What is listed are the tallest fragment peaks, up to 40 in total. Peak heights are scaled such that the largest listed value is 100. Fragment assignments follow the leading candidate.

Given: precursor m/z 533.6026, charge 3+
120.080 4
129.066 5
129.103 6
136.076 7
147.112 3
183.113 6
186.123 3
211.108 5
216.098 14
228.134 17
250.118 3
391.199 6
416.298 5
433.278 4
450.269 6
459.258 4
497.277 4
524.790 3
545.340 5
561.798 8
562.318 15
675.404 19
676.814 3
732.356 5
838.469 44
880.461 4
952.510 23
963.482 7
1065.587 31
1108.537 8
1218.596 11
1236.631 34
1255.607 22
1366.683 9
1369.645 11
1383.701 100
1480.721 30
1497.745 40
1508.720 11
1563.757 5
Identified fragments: y1 (147.112), y3 (416.298), y4 (545.340), y7 2+ (497.277), y8 2+ (561.798), y9 (1236.631), y10 (1383.701), y11 (1497.745), b2 (216.098), y1-H2O (129.103), y10-NH3 (1366.683), y11-NH3 (1480.721), immonium F (120.080), immonium Y (136.076)
Possible identities:
1. TNFNERYEELRK - very strong, 99%
Formula: C69H107N21O23
Calculated monoisotopic mass: 1597.7849 Da
Matched intensity: 49%
Cleavages seen: 8 of 11
Measured neutral mass: 1597.786 Da

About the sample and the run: The study's record names Spodoptera frugiperda and Trichoplusia ni. Experimental condition: strain: High Five; material: cells; extract: tryptic peptides, high pH reversed-phase prefractionated; method: MaxQuant Andromeda peak list, HCD FTMS. The digest was prepared with trypsin. Charge deconvolution was applied to those fragments whose charge was readable.